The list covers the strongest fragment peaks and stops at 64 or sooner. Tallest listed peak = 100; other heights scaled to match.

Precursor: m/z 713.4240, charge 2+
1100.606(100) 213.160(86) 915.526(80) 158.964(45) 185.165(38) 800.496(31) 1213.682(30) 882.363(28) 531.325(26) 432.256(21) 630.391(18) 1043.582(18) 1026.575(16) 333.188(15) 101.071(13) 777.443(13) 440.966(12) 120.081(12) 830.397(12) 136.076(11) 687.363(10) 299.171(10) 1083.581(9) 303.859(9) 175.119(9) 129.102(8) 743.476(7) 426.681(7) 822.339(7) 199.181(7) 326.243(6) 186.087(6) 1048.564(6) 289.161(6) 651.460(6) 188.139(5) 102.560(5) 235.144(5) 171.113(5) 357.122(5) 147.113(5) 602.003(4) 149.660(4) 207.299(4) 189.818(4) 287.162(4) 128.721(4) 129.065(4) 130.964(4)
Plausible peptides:
1. VLIGQN[+0.9840]GIVVVTGR | 0.99
Molecular formula: C63H112N18O19 | Mass error: -1.2 ppm | Cleavages seen: 11 of 13 | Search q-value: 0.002 | Species: Nitrososphaera viennensis | Residues the ladder does not order: V1-L2, T12-G13
Peaks accounted for: immonium Q = 101.071, internal IG = 171.113, y1 = 175.119, a2 = 185.165, internal GQ = 186.087, b2 = 213.160, internal IGQ = 299.171, b3 = 326.243, y3 = 333.188, y4 = 432.256, y5 = 531.325, y6 = 630.391, y7 = 743.476, y8 = 800.496, y9 = 915.526, y10 = 1043.582, y11-NH3 = 1083.581, y11 = 1100.606, y12 = 1213.682

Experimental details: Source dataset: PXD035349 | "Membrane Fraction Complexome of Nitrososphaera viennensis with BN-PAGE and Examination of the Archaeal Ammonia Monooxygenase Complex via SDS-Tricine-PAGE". This sample is of Nitrososphaera viennensis EN76 origin. Conditions of this sample: strain: EN76; material: membrane fraction; medium: freshwater medium with ammonium chloride and pyruvate; setting: continuous bioreactor culture; extract: n-dodecyl-beta-D-maltoside solubilised membrane proteins, gel bands. Digestion was done with trypsin. Mass spectrometer: Q Exactive HF. Fragment m/z values are singly charged equivalents where a charge could be assigned, and as recorded otherwise.